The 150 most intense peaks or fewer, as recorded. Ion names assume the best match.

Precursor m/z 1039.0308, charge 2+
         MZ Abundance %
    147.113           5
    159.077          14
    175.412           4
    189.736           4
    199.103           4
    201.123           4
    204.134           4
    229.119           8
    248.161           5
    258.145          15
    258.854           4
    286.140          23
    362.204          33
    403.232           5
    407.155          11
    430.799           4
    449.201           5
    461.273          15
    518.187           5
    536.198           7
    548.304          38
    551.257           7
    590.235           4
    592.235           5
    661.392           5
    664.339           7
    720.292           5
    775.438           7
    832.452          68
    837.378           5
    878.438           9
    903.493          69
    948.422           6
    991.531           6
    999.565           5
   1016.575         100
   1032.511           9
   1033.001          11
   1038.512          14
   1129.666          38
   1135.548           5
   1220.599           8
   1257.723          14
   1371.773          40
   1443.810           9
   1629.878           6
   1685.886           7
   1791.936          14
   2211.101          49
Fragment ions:
ion	m/z
y1	147.113
y2	248.161
y3	362.204
y4	461.273
y5	548.304
y6	661.392
y7	775.438
y8	832.452
y9	903.493
y10	1016.575
y11	1129.666
y12	1257.723
y13	1371.773
y17	1791.936
b2	286.140
b3	449.201
b8	948.422
y10-NH3	999.565
a2	258.145
IS internal	201.123
E(cam)YG internal	407.155
E(cam)YGE internal	536.198
Possible sequences:
1) VE(cam)YGEANQILAGNISVNTK	low, 45%
2) (cam)-VEYGEANQILAGNISVNTK	very low, 20%
3) VEYGE(cam)ANQILAGNISVNTK	very low, 5%
These differ only in where the modification sits.
Neutral mass: 2076.047 Da

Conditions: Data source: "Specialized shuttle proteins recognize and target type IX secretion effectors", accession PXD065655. The sample derives from Flavobacterium johnsoniae. Conditions of this sample: strain: CJ1827 (streptomycin-resistant derivative of ATCC 17061); material: cell lysate; medium: Casitone Yeast Extract (CYE); extract: anti-GFP co-immunoprecipitation after DSSO cross-linking. Digest: trypsin. Mass spectrometer used: Q Exactive Plus. The peak lists were processed by MaxQuant, which moves fragments of known charge to their 1+ m/z.